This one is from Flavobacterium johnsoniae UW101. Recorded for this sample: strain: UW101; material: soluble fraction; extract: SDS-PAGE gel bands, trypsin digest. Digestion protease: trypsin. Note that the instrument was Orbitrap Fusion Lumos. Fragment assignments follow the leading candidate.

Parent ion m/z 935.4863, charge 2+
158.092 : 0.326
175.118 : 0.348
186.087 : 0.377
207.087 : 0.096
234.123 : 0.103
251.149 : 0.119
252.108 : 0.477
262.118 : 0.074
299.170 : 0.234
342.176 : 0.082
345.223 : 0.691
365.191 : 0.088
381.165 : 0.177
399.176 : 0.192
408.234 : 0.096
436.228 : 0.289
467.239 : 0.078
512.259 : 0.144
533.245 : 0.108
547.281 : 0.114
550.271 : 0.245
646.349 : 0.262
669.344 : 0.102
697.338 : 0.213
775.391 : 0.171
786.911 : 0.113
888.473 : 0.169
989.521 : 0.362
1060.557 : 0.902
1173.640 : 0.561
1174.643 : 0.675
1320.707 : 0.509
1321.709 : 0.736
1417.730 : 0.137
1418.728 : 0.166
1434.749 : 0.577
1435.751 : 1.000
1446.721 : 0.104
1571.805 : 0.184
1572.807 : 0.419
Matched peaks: 175.118 = y1 +R | 345.223 = y3 +AV | 547.281 = y5 +SD | 646.349 = y6 +V | 775.391 = y7 +E | 888.473 = y8 +L | 989.521 = y9 +T | 1060.557 = y10 +A | 1173.640 = y11 +I | 1320.707 = y12 +F | 1434.749 = y13 +N | 1571.805 = y14 +H | 186.087 = b2 +NA | 299.170 = b3 +I | 436.228 = b4 +H | 550.271 = b5 +N | 697.338 = b6 +F | 1417.730 = y13-NH3 | 533.245 = b5-NH3 | 158.092 = a2 | 408.234 = a4 | 669.344 = a6 | 234.123 = int. NF-CO | 251.149 = int. IH | 252.108 = int. HN | 262.118 = int. NF | 365.191 = int. IHN | 399.176 = int. HNF | 512.259 = int. IHNF | 1174.643 = y11 13C | 1321.709 = y12 13C | 1418.728 = y13-NH3 13C | 1435.751 = y13 13C
Best hit: NAIHNFIATLEVSDAVR
Estimated probability: 0.99
Monoisotopic mass: 1868.9745 Da
Share of listed intensity explained: 91%
Backbone bonds with an ion: 13 of 16
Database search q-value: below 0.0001
Source protein: Adenylosuccinate lyase (Fjoh_5015, A5F9V7)
Position in protein: 418-434
Taxon: Flavobacterium johnsoniae
Order not fixed by the main ion series: N1-A2, S13-D14, A15-V16